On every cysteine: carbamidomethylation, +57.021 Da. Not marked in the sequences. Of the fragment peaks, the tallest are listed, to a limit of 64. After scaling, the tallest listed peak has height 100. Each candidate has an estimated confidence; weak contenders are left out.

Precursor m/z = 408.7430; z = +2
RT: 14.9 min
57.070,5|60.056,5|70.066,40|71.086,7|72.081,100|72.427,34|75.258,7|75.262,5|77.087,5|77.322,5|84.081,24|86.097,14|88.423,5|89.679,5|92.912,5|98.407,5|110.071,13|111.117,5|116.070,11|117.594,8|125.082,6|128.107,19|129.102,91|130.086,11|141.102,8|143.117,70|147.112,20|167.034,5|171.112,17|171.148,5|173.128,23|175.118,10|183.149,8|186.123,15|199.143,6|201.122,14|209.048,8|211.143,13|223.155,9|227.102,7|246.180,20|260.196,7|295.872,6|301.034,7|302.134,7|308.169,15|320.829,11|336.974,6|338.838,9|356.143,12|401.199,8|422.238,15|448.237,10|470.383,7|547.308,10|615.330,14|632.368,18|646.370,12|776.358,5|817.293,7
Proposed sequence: AVVVSDVK 0.99
Share of listed intensity explained: 45% | Bonds covered: 5 of 7 | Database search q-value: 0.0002 | From protein: Polysaccharide lyase-like protein (NITMOv2_3466, A0A0K2GFX5) | Residues: 70-77 | Neutral mass: 815.471 Da
Peak labels: [(72.081, "immonium V"), (129.102, "y1-H2O"), (143.117, "a2"), (84.081, "immonium K-NH3"), (246.180, "y2"), (147.112, "y1"), (171.112, "b2"), (646.370, "y6"), (130.086, "y1-NH3"), (448.237, "y4"), (547.308, "y5"), (401.199, "internal VVSD"), (302.134, "internal VSD")]

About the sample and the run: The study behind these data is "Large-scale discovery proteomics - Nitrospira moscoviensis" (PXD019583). The sample was prepared from Nitrospira moscoviensis. Conditions of this sample: run type: fraction series; strain: M-1; genome: NZ_CP011801.1; material: cells; medium: NOB mineral salts medium with nitrite; setting: membrane bioreactor, steady state; extract: soluble protein fraction, high pH reversed-phase fractionated; fraction: high pH fraction 8. Digestion was done with trypsin. The measurements were made on Q Exactive.